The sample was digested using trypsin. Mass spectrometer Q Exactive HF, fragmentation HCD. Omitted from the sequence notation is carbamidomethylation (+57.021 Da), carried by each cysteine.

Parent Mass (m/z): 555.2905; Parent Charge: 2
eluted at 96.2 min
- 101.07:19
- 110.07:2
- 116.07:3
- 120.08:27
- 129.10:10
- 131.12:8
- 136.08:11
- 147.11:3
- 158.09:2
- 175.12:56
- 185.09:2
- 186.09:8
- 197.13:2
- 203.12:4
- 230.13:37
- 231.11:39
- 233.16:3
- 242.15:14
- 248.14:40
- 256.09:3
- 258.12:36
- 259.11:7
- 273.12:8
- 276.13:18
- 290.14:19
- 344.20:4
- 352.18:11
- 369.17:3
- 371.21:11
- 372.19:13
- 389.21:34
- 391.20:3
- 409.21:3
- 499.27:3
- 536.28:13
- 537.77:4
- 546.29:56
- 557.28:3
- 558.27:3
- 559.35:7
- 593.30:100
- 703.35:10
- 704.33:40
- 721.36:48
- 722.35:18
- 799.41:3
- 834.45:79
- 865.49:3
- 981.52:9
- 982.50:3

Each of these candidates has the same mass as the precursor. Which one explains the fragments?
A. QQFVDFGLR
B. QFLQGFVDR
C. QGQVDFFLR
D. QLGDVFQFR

Answer: B

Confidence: 99%
Explained peaks: 101.07 a(1) | 120.08 imm(F) | 158.09 y(1)-NH3 | 175.12 y(1) | 242.15 int. LQ | 248.14 a(2) | 258.12 b(2)-H2O | 259.11 b(2)-NH3 | 273.12 y(2)-NH3 | 276.13 b(2) | 290.14 y(2) | 352.18 y(6)-H2O++ | 371.21 b(3)-H2O | 372.19 b(3)-NH3 | 389.21 b(3) | 409.21 y(7)-NH3++ | 499.27 b(4)-H2O | 536.28 y(4) | 546.29 precursor-H2O++ | 557.28 b(5)-NH3 | 593.30 y(5) | 703.35 b(6)-H2O | 704.33 b(6)-NH3 | 721.36 b(6) | 834.45 y(7) | 981.52 y(8)